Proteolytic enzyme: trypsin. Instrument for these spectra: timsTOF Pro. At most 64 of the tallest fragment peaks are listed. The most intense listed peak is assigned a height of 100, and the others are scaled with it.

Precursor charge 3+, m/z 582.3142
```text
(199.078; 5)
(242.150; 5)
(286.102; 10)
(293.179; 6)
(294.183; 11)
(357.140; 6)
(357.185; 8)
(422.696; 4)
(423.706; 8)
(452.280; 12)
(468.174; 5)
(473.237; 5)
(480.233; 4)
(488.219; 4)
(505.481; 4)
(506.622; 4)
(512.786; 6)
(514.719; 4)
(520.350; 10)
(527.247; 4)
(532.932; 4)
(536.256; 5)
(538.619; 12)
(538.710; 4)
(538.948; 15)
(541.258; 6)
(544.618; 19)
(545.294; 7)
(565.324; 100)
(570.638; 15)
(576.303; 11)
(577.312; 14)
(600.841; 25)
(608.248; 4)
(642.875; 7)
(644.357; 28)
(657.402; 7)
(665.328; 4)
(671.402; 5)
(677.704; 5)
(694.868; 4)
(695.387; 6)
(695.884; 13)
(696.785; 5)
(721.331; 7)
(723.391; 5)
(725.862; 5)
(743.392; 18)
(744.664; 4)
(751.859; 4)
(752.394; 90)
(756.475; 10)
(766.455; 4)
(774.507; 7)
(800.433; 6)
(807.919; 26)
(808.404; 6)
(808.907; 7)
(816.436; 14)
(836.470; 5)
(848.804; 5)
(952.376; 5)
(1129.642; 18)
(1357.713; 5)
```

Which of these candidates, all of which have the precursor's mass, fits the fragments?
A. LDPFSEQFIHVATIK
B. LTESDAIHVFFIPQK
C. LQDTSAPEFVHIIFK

Option C, LQDTSAPEFVHIIFK. Counting the matched b and y ions gives 2 for A, 1 for B and 12 for C.

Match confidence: 99%
Peak identities:
y2 294.183
y4 520.350
y5 657.402
y6 756.475
y7++ 452.280
y9 1129.642
y9++ 565.324
y10++ 600.841
y11++ 644.357
y13++ 752.394
y14++ 816.436
y14+++ 544.618
b2 242.150
y13-H2O++ 743.392
y14-NH3++ 807.919
b5-H2O 527.247
precursor-H2O+++ 576.303
internal PEFV 473.237